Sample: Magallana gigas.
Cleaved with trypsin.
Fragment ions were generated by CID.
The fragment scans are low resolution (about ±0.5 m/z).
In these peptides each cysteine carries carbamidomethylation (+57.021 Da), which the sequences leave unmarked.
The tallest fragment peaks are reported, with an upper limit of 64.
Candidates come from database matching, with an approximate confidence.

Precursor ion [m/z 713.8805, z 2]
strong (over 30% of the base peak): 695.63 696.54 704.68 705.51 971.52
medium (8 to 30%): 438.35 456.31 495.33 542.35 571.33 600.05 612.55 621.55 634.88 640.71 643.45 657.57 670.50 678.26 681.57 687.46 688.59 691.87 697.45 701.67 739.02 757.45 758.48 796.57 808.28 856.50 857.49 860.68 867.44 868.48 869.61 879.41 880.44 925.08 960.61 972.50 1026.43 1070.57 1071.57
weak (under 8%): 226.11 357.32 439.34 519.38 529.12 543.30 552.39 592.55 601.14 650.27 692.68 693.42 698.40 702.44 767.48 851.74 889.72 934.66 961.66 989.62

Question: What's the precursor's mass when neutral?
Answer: Neutral mass: 1425.746 Da; formula: (m/z − 1.00728) × 2.

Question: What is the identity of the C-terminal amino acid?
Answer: K = lysine.

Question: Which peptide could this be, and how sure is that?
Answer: (+42.01)-ADKVDVNTPLNAK
Certainty: 99%

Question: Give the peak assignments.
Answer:
- b3, 357.32
- b4-H2O, 438.35
- b4, 456.31
- y5, 542.35
- b5, 571.33
- y11++, 600.05
- y6, 643.45
- y12++, 657.57
- b6, 670.50
- precursor-H2O++, 704.68
- y7, 757.45
- y7 isotope, 758.48
- b7-NH3, 767.48
- y8, 856.50
- y8 isotope, 857.49
- b8-H2O, 867.44
- b8-NH3, 868.48
- b8-NH3 isotope, 869.61
- y9, 971.52
- y9 isotope, 972.50
- y10, 1070.57
- y10 isotope, 1071.57

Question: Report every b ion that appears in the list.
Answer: b3, b4, b5 and b6.

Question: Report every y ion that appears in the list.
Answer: y5, y6, y7, y8, y9, y10, y11 and y12.

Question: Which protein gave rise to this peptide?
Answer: Glycosyl hydrolase family 13 catalytic domain-containing protein (A0A8W8I6P1), residues 2 to 14 (other genes whose proteins hold it: 1).

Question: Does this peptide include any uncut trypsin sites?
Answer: Number missed: 1, directly after K3.